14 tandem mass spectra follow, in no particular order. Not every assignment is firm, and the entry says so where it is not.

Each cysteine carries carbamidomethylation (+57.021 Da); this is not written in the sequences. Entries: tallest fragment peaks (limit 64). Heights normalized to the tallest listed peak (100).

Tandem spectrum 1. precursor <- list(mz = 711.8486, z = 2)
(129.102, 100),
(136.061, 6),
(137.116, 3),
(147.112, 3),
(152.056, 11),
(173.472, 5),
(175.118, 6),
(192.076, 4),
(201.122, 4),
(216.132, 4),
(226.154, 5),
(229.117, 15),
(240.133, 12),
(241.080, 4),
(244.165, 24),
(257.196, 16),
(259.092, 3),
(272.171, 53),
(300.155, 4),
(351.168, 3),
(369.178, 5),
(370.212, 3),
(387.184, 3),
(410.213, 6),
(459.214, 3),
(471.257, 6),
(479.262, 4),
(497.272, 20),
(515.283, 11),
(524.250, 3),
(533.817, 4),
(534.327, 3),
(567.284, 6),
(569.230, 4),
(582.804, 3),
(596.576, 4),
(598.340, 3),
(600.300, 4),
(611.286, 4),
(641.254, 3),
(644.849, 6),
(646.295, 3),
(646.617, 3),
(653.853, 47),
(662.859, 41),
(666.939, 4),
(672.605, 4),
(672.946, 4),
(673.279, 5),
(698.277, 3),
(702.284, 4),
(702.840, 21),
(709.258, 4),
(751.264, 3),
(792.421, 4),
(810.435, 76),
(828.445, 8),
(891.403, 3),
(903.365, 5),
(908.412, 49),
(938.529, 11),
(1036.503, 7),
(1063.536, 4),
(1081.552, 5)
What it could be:
1. EEKKPIETGS(ph)PK, probability 90%
2. EEKKPIET(ph)GSPK, probability 5%
Too few site-determining ions to place the modification firmly.
Modifications: phosphorylation on S10 | Chemical formula: C58H100N15O24P | Backbone bonds with an ion: 7 of 11
Identified fragments for the leading candidate:
y1 +K 147.11
y2 +P 244.17
y5 +TGS(ph) 569.23
y6 +E 698.28
y8 +PI 908.41
y9 +K 1036.50
y10++ +K 582.80
b2 +EE 259.09
b3 +K 387.18
b4 +K 515.28
y1-H2O 129.10
y2-H2O 226.15
y4-H3PO4 370.21
y5-H3PO4 471.26
y6-H3PO4 600.30
y8-H3PO4 810.44
y9-H3PO4 938.53
y10-H3PO4++ 533.82
y11-H3PO4++ 598.34
b2-H2O 241.08
b3-H2O 369.18
b4-H2O 497.27
b10-H3PO4 1081.55
precursor-H3PO4++ 662.86
precursor-H2O++ 702.84
internal-KK 257.20
y10-H3PO4++ 13C 534.33

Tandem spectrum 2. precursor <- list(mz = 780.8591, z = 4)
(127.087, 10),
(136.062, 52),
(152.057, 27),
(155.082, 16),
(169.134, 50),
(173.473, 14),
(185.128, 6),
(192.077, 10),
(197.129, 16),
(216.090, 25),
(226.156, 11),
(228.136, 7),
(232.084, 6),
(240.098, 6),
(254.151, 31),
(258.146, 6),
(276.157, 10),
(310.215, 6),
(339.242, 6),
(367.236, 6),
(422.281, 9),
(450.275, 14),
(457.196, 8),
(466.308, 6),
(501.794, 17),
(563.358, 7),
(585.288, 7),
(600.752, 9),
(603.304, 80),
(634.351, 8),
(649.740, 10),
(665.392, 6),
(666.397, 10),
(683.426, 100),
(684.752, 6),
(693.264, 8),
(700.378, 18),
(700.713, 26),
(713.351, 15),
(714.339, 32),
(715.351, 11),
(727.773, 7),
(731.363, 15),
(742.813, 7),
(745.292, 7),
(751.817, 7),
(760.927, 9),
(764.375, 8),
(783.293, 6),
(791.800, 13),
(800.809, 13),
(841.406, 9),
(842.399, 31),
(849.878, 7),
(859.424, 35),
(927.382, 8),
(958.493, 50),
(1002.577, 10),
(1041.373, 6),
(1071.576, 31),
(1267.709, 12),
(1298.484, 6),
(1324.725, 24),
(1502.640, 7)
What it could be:
1. SQS(ph)SERGNDQESSQPVGPVIVQQPTEEK, probability 45%
2. SQSS(ph)ERGNDQESSQPVGPVIVQQPTEEK, probability 45%
3. S(ph)QSSERGNDQESSQPVGPVIVQQPTEEK, probability 10%
Too few site-determining ions to place the modification firmly.
Identified fragments for the leading candidate:
y2 +EK 276.16
y5 +PTE 603.30
y6 +Q 731.36
y7 +Q 859.42
y8 +V 958.49
y9 +I 1071.58
y11 +PV 1267.71
y11++ 634.35
y12 +G 1324.73
y14++ +PV 760.93
b9 1041.37
b11 +QE 1298.48
b11++ 649.74
b12++ +S 693.26
b14++ +SQ 800.81
b17++ +PVG 927.38
y2-H2O 258.15
y5-H2O 585.29
y6-H2O 713.35
y7-NH3 842.40
b11-H3PO4++ 600.75
b12-NH3++ 684.75
b13-H2O++ 727.77
b14-H3PO4 1502.64
b14-H3PO4++ 751.82
b14-H2O++ 791.80
b16-H3PO4++ 849.88
internal-GP-CO 127.09
internal-GP 155.08
internal-PV-CO 169.13
internal-PV 197.13
internal-VQ 228.14
internal-PVG 254.15
internal-PVI 310.22
internal-GPVI 367.24
internal-PVGPV 450.28
internal-PTEE 457.20
internal-PVGPVI 563.36

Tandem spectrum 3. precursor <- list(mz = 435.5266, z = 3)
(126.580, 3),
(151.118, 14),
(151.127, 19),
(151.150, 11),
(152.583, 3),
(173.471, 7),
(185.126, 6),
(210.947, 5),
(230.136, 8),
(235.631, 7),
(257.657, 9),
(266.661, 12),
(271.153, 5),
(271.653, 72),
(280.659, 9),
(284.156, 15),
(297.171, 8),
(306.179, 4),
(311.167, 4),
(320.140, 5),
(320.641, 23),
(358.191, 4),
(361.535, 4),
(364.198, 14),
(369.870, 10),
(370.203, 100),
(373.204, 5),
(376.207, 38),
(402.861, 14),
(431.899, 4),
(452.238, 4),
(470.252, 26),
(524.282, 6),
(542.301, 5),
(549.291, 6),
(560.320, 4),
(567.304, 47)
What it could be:
1. GR(+10)S(ph)R(+10)T(ph)PPTSR(+10), probability 99%
Modifications: a heavy SILAC label on R2, phosphorylation on S3, a heavy SILAC label on R4, phosphorylation on T5 and a heavy SILAC label on R10 | Chemical formula: C26[13C]18H81N7[15N]12O21P2 | Backbone bonds with an ion: 4 of 9
Identified fragments:
y1 +R(+10) 185.13
y3 +TS 373.20
y4 +P 470.25
y4++ 235.63
y5 +P 567.30
y5++ 284.16
y4-H2O 452.24
y5-H2O 549.29
b4-H3PO4++ 230.14
b5-H3PO4++ 320.64
precursor-H3PO4+++ 402.86

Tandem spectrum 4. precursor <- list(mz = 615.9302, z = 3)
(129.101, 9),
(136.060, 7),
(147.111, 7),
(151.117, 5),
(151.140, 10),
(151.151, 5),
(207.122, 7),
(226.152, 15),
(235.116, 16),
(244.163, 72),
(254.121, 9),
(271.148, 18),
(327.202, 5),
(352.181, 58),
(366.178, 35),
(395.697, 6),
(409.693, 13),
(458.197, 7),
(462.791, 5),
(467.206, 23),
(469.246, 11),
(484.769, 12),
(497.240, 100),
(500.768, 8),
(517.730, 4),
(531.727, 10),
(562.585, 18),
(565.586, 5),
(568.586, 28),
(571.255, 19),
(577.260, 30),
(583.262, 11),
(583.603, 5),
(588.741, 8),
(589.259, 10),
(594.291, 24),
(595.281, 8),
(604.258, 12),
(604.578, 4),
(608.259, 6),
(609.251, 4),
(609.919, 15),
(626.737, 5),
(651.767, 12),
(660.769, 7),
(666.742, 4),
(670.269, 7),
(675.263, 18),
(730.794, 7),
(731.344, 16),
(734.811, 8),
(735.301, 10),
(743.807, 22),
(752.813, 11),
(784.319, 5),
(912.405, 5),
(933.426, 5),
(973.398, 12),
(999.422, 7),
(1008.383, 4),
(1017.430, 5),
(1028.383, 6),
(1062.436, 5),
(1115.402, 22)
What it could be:
1. NRPEPHSDENGSTT(ph)PK, probability 75%
2. NRPEPHSDENGS(ph)TTPK, probability 20%
3. NRPEPHSDENGST(ph)TPK, probability 5%
Too few site-determining ions to place the modification firmly.
Identified fragments for the leading candidate:
y1 +K 147.11
y2 +P 244.16
y6 670.27
y7 +N 784.32
y9 +DE 1028.38
y10 +S 1115.40
y11++ +H 626.74
y12++ +P 675.26
b2 +NR 271.15
b4 +PE 497.24
b5 +P 594.29
b6 +H 731.34
b6++ 366.18
b7++ +S 409.69
b8++ +D 467.21
b9 +E 1062.44
b9++ 531.73
b10++ +N 588.74
b12++ +GS 660.77
y1-H2O 129.10
y2-H2O 226.15
y3-H3PO4 327.20
y10-H3PO4 1017.43
y12-NH3++ 666.74
b2-NH3 254.12
b5-NH3 577.26
b8-H2O++ 458.20
b11-H2O++ 608.26
b12-H2O++ 651.77
b14-H3PO4++ 752.81
a4 469.25
precursor-H3PO4+++ 583.26
precursor-H2O+++ 609.92
internal-PH-CO 207.12
internal-PH 235.12
precursor-H3PO4+++ 13C 583.60

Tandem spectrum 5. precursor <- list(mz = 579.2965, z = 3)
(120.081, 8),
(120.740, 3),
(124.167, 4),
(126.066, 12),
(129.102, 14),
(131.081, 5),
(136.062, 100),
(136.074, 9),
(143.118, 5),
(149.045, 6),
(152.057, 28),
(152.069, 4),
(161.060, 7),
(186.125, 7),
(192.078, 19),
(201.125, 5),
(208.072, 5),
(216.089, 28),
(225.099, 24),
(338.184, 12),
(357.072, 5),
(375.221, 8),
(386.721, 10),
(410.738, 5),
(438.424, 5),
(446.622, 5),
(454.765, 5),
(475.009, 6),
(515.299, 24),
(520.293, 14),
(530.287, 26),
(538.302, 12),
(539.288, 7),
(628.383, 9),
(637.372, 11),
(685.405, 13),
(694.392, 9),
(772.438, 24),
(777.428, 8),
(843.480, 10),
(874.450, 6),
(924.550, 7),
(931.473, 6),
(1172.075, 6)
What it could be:
1. SHLSLVGTASGLGS(ph)NKK, probability 99%
Modifications: phosphorylation on S14 | Chemical formula: C70H123N22O27P | Backbone bonds with an ion: 5 of 16
Identified fragments:
b2 +SH 225.10
b3 +L 338.18
b5 +SL 538.30
b6 +V 637.37
b7 +G 694.39
y1-H2O 129.10
y5-H3PO4 515.30
y6-H3PO4 628.38
y7-H3PO4 685.41
y8-H3PO4 772.44
y8-H3PO4++ 386.72
y9-H3PO4 843.48
b5-H2O 520.29
b8-H2O 777.43

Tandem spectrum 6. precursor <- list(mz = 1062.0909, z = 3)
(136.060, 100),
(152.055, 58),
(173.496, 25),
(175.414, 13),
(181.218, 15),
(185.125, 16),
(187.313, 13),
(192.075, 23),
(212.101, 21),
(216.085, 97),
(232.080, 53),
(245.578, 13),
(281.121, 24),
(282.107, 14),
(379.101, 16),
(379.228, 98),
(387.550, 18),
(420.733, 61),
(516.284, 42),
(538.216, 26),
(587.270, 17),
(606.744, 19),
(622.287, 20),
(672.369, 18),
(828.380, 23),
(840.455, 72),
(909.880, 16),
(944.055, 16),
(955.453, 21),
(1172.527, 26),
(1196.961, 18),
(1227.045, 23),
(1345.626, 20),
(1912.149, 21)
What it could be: no reliable match

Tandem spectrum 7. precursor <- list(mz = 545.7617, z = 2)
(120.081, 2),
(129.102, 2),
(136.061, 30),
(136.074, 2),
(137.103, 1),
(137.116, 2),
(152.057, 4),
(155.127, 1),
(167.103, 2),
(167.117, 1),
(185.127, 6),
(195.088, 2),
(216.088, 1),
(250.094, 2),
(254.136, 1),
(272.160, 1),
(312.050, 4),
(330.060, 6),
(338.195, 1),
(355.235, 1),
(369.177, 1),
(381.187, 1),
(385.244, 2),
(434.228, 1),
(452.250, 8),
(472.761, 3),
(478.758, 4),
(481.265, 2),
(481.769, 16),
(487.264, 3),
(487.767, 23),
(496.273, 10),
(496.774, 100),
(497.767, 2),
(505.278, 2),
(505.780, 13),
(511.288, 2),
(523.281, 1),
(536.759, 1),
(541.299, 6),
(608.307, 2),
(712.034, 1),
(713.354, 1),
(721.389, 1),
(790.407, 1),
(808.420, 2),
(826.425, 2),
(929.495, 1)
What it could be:
1. R(+10)LGDS(ph)SLSR(+10), probability 50%
2. R(+10)LGDSS(ph)LSR(+10), probability 45%
Too few site-determining ions to place the modification firmly.
Identified fragments for the leading candidate:
y1 +R(+10) 185.13
y2 +S 272.16
y3 +L 385.24
b4 452.25
y1-H2O 167.12
y5-H3PO4 541.30
y7-H3PO4 713.35
y8-H3PO4 826.43
b4-H2O 434.23
b6-H3PO4 608.31
b7-H3PO4 721.39
b8-H3PO4 808.42
precursor-H3PO4++ 496.77
precursor-H2O++ 536.76

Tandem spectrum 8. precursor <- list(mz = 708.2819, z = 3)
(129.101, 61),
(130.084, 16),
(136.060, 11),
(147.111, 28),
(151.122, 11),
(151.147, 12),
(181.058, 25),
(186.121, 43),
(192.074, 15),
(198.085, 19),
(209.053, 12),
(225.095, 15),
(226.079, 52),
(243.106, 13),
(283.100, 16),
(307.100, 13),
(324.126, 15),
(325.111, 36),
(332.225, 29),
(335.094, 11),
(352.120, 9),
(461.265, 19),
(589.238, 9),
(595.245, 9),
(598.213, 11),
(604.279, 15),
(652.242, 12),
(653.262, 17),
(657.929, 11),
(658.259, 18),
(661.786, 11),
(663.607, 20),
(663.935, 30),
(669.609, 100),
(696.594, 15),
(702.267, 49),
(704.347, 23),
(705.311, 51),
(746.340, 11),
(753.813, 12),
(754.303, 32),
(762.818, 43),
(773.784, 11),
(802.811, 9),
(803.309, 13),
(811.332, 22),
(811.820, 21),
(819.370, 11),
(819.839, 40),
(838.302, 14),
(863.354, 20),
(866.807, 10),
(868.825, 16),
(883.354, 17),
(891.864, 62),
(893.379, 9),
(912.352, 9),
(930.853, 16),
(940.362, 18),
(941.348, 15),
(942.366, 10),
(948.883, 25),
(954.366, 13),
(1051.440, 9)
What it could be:
1. QNGSNDSDRYS(ph)DNEEGKK, probability 95%
Modifications: phosphorylation on S11 | Chemical formula: C79H124N27O40P | Backbone bonds with an ion: 11 of 17
Identified fragments:
y1 +K 147.11
y3 +GK 332.23
y4 +E 461.27
y6 +NE 704.35
y7 +D 819.37
y10++ +RYS(ph) 653.26
y12++ +SD 754.30
y13++ +D 811.82
y14++ +N 868.83
y15++ +S 912.35
b2 +QN 243.11
y1-H2O 129.10
y1-NH3 130.08
y9-H3PO4 1051.44
y10-H3PO4++ 604.28
y11-H3PO4++ 661.79
y12-H3PO4++ 705.31
y13-H3PO4++ 762.82
y13-H2O++ 802.81
y13-NH3++ 803.31
y14-H3PO4++ 819.84
y15-H3PO4++ 863.35
y16-H3PO4++ 891.86
y17-H3PO4++ 948.88
b2-H2O 225.10
b2-NH3 226.08
b3-NH3 283.10
b6-H2O 598.21
precursor-H2O+++ 702.27
internal-GK 186.12

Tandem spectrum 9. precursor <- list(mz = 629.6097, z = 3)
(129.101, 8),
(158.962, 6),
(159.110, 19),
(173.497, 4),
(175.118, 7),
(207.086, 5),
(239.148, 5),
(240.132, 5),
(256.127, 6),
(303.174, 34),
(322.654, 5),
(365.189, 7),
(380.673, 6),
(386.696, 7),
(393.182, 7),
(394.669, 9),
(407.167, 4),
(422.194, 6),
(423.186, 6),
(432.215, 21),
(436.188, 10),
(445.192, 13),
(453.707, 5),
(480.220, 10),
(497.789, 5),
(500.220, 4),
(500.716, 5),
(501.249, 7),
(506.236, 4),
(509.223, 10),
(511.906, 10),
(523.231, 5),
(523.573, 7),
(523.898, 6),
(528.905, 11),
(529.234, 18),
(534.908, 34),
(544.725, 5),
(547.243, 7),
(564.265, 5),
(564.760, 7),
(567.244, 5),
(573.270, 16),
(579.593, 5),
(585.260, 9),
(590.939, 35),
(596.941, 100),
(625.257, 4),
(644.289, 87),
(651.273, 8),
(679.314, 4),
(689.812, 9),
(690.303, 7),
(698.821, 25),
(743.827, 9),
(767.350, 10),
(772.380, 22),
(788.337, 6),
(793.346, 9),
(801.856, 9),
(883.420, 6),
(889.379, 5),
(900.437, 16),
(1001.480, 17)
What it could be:
1. SVS(ph)HGSNHTQKPDEQR, probability 65%
2. S(ph)VSHGSNHTQKPDEQR, probability 30%
Too few site-determining ions to place the modification firmly.
Identified fragments for the leading candidate:
y1 +R 175.12
y2 +Q 303.17
y3 +E 432.22
y4 +D 547.24
y5 +P 644.29
y5++ 322.65
y6 +K 772.38
y6++ 386.70
y7 +Q 900.44
y8 +T 1001.48
y8++ 501.25
y12++ 698.82
y13++ +H 767.35
y13+++ 511.91
y4-H2O 529.23
y7-NH3 883.42
y12-H2O++ 689.81
y12-NH3++ 690.30
y14-H3PO4++ 801.86
b3-H3PO4 256.13
b4-H3PO4 393.18
b7-H3PO4 651.27
b8-H3PO4 788.34
b8-H3PO4++ 394.67
b9-H3PO4 889.38
b9-H3PO4++ 445.19
b10-H3PO4++ 509.22
b11-H3PO4++ 573.27
b13-H3PO4++ 679.31
b14-H3PO4++ 743.83
a2 159.11
precursor-H3PO4+++ 596.94

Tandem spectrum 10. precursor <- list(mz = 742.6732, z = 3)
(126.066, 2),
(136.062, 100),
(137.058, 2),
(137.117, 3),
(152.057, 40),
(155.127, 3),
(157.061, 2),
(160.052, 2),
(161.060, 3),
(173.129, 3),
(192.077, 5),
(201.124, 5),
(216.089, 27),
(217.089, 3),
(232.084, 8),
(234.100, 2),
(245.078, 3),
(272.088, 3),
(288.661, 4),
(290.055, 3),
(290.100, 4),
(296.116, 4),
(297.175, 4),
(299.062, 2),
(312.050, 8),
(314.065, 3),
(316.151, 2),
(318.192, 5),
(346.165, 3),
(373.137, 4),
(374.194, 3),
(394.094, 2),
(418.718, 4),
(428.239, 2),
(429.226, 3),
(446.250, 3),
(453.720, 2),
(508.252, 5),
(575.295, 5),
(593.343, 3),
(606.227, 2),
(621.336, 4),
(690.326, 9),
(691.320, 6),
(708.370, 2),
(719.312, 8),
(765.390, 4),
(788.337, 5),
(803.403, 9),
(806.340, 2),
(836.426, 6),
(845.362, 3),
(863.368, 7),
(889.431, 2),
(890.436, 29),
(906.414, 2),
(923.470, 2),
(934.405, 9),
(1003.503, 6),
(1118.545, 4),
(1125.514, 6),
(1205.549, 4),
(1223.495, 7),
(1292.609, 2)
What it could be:
1. R(+10)TGS(ph)NISGASSDISLDEQYK(+8), probability 70%
2. R(+10)T(ph)GSNISGASSDISLDEQYK(+8), probability 25%
Too few site-determining ions to place the modification firmly.
Identified fragments for the leading candidate:
y1 +K(+8) 155.13
y2 +Y 318.19
y3 +Q 446.25
y4 +E 575.30
y5 +D 690.33
y6 +L 803.40
y7 +S 890.44
y9 +DI 1118.55
y11 +SS 1292.61
b5 606.23
b6 +I 719.31
b7 +S 806.34
b8 +G 863.37
b9 +A 934.41
b12 +SSD 1223.50
y1-H2O 137.12
y3-H2O 428.24
y3-NH3 429.23
b5-H3PO4 508.25
b6-H3PO4 621.34
b7-H3PO4 708.37
b7-H2O 788.34
b8-H3PO4 765.39
b8-H2O 845.36
b9-H3PO4 836.43
b9-H3PO4++ 418.72
b12-H3PO4 1125.51
a6 691.32
a9 906.41
internal-SSD-H2O 272.09
internal-SSD 290.10
internal-SDI 316.15
internal-DEQ 373.14

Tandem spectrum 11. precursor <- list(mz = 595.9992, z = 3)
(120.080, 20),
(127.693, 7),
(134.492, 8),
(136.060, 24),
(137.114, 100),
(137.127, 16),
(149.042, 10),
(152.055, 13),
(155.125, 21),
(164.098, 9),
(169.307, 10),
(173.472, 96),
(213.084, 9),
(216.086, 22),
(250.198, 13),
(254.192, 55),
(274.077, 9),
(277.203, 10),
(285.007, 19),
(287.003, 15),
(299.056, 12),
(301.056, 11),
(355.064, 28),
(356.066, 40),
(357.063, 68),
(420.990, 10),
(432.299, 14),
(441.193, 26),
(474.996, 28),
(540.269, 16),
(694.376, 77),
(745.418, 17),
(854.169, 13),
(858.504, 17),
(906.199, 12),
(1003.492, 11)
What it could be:
1. K(+8)LS(ph)LPTDLK(+8)PDLDVK(+8), probability 90%
2. K(+8)LSLPT(ph)DLK(+8)PDLDVK(+8), probability 5%
Too few site-determining ions to place the modification firmly.
Modifications: a heavy SILAC label on K1, phosphorylation on S3, a heavy SILAC label on K9 and a heavy SILAC label on K15 | Chemical formula: C58[13C]18H133N12[15N]6O27P | Backbone bonds with an ion: 4 of 14
Identified fragments for the leading candidate:
y1 +K(+8) 155.13
y2 +V 254.19
y6 694.38
b2 +K(+8)L 250.20
y1-H2O 137.11
b4-H3PO4 432.30
b7-H3PO4 745.42
b8-H3PO4 858.50
internal-PDLD 441.19
internal-PDLDV 540.27

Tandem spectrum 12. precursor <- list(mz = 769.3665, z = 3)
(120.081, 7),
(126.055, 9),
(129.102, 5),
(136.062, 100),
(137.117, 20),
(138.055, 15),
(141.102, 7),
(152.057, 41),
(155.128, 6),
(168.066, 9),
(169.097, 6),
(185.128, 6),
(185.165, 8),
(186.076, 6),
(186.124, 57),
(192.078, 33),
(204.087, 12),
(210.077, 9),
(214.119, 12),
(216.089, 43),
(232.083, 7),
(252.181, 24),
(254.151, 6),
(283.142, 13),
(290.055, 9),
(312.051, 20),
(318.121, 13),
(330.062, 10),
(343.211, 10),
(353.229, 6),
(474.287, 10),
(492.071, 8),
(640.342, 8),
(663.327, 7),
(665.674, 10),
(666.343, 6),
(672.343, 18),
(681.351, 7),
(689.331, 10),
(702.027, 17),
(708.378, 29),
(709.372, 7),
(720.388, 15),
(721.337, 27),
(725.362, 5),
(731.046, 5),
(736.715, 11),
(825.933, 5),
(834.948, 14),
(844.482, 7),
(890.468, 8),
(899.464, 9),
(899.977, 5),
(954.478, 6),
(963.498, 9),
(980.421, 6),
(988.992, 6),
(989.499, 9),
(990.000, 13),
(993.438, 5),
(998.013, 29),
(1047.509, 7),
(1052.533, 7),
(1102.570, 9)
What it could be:
1. NVS(ph)QESLETK(+8)EEK(+8)PEETPK(+8), probability 85%
2. NVSQES(ph)LETK(+8)EEK(+8)PEETPK(+8), probability 5%
Too few site-determining ions to place the modification firmly.
Modifications: phosphorylation on S3, a heavy SILAC label on K10, a heavy SILAC label on K13 and a heavy SILAC label on K19 | Chemical formula: C74[13C]18H153N18[15N]6O41P | Backbone bonds with an ion: 10 of 18
Identified fragments for the leading candidate:
y1 +K(+8) 155.13
y2 +P 252.18
y3 +T 353.23
y6 +PEE 708.38
y7 +K(+8) 844.48
y9 +EE 1102.57
y14++ 834.95
y15++ +E 899.46
y16++ +Q 963.50
b2 +NV 214.12
y1-H2O 137.12
y14-H2O++ 825.93
y15-H2O++ 890.47
y16-H2O++ 954.48
y17-H3PO4++ 998.01
b3-H3PO4 283.14
a2 186.12
precursor-H3PO4+++ 736.72
y6 13C 709.37
y15++ 13C 899.98

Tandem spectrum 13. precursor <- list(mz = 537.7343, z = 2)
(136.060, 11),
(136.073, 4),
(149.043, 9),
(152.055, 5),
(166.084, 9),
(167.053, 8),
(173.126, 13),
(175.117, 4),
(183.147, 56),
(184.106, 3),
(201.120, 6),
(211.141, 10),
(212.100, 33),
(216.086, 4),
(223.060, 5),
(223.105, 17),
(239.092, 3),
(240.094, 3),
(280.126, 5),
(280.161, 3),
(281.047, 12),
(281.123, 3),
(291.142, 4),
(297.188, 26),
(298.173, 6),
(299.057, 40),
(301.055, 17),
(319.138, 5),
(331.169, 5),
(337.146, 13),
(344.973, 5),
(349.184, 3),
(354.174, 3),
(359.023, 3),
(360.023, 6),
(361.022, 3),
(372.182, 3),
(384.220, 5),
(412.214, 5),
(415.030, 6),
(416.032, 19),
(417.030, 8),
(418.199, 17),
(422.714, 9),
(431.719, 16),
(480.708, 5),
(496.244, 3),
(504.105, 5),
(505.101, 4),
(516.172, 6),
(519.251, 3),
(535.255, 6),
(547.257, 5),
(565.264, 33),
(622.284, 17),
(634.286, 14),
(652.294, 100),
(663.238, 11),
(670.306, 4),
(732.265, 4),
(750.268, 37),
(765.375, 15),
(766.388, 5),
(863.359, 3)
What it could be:
1. GGPISFSSS(ph)R, probability 40%
2. GGPISFSS(ph)SR, probability 30%
3. GGPISFS(ph)SSR, probability 25%
Too few site-determining ions to place the modification firmly.
Identified fragments for the leading candidate:
y1 +R 175.12
y4 +SSS(ph) 516.17
y5 +F 663.24
y6 +S 750.27
y7 +I 863.36
y8++ +P 480.71
b3 +GGP 212.10
b5 +IS 412.21
y3-H3PO4 331.17
y4-H3PO4 418.20
y5-H3PO4 565.26
y6-H3PO4 652.29
y6-H2O 732.27
y7-H3PO4 765.38
y8-H3PO4++ 431.72
a3 184.11
a5 384.22
internal-IS-CO 173.13
internal-PI-CO 183.15
internal-IS 201.12
internal-PI 211.14
internal-PIS-H2O 280.16
internal-PIS 298.17
y7-H3PO4 13C 766.39

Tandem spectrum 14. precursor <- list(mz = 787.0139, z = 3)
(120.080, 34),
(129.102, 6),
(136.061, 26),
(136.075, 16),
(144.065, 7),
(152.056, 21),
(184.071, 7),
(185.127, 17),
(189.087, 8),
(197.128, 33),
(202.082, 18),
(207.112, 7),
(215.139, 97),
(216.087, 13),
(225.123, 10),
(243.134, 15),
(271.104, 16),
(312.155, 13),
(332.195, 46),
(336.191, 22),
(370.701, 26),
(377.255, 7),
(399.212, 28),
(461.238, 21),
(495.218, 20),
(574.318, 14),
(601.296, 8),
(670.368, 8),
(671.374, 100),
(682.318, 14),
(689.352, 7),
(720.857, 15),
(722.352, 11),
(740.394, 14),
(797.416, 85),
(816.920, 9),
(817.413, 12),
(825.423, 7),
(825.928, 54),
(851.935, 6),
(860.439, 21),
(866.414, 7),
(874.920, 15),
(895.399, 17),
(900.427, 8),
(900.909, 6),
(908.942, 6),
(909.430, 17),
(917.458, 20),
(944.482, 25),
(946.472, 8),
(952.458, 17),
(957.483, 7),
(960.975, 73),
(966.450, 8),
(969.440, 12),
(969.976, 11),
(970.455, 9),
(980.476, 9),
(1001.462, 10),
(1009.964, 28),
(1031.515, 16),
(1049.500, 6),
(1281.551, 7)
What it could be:
1. ELSNS(ph)PLR(+10)ENSFGS(ph)PLEFR(+10), probability 99%
Modifications: phosphorylation on S5, a heavy SILAC label on R8, phosphorylation on S14 and a heavy SILAC label on R19 | Chemical formula: C83[13C]12H149N19[15N]8O38P2 | Backbone bonds with an ion: 8 of 18
Identified fragments:
y1 +R(+10) 185.13
y2 +F 332.20
y3 +E 461.24
y4 +L 574.32
y5 +P 671.37
y5++ 336.19
y7 +GS(ph) 895.40
y14++ 874.92
b2 +EL 243.13
y6-H3PO4 740.39
y6-H3PO4++ 370.70
y7-H3PO4 797.42
y7-H3PO4++ 399.21
y8-H3PO4 944.48
y9-H3PO4 1031.52
y12-H3PO4++ 720.86
y14-H3PO4++ 825.93
y15-H3PO4++ 909.43
y16-H3PO4++ 966.45
y17-H3PO4++ 1009.96
b2-H2O 225.12
b3-H2O 312.16
b8-H2O 969.44
b16-H3PO4++ 900.91
a2 215.14
internal-SN-H2O 184.07
internal-SN 202.08
internal-PLR(+10) 377.26
imm. F 120.08
b8-H2O 13C 970.46

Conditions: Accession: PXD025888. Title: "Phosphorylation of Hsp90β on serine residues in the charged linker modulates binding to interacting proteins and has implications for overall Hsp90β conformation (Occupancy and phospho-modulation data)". Species: Homo sapiens. MS instrument: Orbitrap Fusion.